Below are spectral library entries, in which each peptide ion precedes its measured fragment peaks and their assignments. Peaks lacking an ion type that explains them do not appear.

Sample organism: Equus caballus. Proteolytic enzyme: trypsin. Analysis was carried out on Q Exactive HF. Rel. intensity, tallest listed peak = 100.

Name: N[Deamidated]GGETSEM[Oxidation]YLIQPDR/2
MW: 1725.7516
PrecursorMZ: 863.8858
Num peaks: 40
145.06 6 a2
158.09 4 y1-NH3
173.06 15 b2
175.12 66 y1
187.07 24 internal-GE
212.07 11 b3-H2O
213.05 3 b3-NH3
213.09 8 internal-PD
230.08 34 b3
231.10 3 internal-ET
244.09 10 internal-GGE
270.11 7 internal-GET-H2O
288.12 3 internal-GET
331.13 9 a4
341.11 10 b4-H2O
342.09 3 b4-NH3
359.12 20 b4
364.12 4 internal-SEM[Oxidation]
370.17 10 y3-NH3
387.20 100 y3
424.19 6 internal-M[Oxidation]YL
442.16 7 b5-H2O
460.17 6 b5
465.17 3 internal-TSEM[Oxidation]
497.25 14 y4-H2O
498.23 17 y4-NH3
515.26 62 y4
529.19 6 b6-H2O
628.34 42 y5
658.23 6 b7-H2O
741.43 31 y6
904.49 35 y7
987.53 30 y8-CH4SO
1051.53 12 y8
1116.57 25 y9-CH4SO
1180.56 8 y9
1203.60 37 y10-CH4SO
1267.60 13 y10
1304.66 23 y11-CH4SO
1368.65 6 y11
Certainty: 0.98